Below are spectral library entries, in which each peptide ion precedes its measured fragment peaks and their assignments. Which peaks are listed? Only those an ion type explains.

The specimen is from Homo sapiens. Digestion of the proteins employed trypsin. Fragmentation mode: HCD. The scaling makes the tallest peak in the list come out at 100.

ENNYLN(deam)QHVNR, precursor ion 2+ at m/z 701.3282
136.075 | 12 "imm. Y"
226.081 | 10 "b2-H2O"
289.162 | 7 "y2"
340.125 | 50 "b3-H2O"
358.134 | 10 "b3"
388.232 | 12 "y3"
525.289 | 32 "y4"
653.345 | 80 "y5"
692.811 | 10 "precursor-NH3^2+"
768.371 | 100 "y6"
881.456 | 22 "y7"
Match confidence: confident, 98%

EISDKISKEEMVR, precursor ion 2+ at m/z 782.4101
175.120 | 18 "y1"
201.125 | 1 "internal IS"
215.140 | 31 "a2"
225.125 | 5 "b2-H2O"
243.135 | 11 "b2"
244.131 | 7 "internal DK"
274.189 | 2 "y2"
312.157 | 5 "b3-H2O"
313.152 | 8 "internal SDK-H2O"
331.161 | 10 "internal SDK"
405.228 | 9 "y3"
444.247 | 6 "internal ISDK"
445.194 | 8 "b4"
534.272 | 12 "y4"
555.281 | 2 "b5-H2O"
560.315 | 29 "y9^2+"
573.288 | 6 "b5"
609.320 | 2 "y10-NH3^2+"
617.831 | 9 "y10^2+"
652.334 | 2 "y11-H2O^2+"
652.836 | 3 "y11-NH3^2+"
661.345 | 46 "y11^2+"
663.313 | 15 "y5"
668.365 | 10 "b6-H2O"
686.377 | 22 "b6"
717.885 | 15 "y12^2+"
755.402 | 2 "b7-H2O"
773.404 | 100 "b7"
791.409 | 16 "y6"
861.419 | 2 "y7-NH3"
878.443 | 80 "y7"
991.528 | 43 "y8"
1030.545 | 2 "b9"
1119.627 | 11 "y9"
1159.589 | 2 "b10"
1321.682 | 20 "y11"
Match confidence: confident, 99%

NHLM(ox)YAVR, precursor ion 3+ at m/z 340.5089
110.072 | 8 "imm. H"
112.088 | 3 "imm. R-NH3"
136.076 | 86 "imm. Y"
143.118 | 9 "internal AV-CO"
157.109 | 3 "y1-H2O"
158.093 | 15 "y1-NH3"
171.113 | 5 "internal AV"
175.120 | 72 "y1"
207.114 | 5 "internal YA-CO"
224.114 | 1 "a2"
235.083 | 25 "b2-NH3"
235.108 | 7 "internal YA"
251.151 | 5 "internal HL"
252.110 | 61 "b2"
256.177 | 2 "y2-H2O"
257.162 | 17 "y2-NH3"
274.188 | 92 "y2"
328.200 | 6 "y3-NH3"
345.226 | 70 "y3"
347.184 | 18 "b3-H2O"
348.166 | 16 "b3-NH3"
365.195 | 100 "b3"
448.232 | 5 "b4-CH4SO"
491.263 | 5 "y4-NH3"
495.205 | 9 "b4-NH3"
508.290 | 47 "y4"
512.231 | 31 "b4"
647.302 | 4 "a5"
675.293 | 5 "b5"
Match confidence: confident, 99%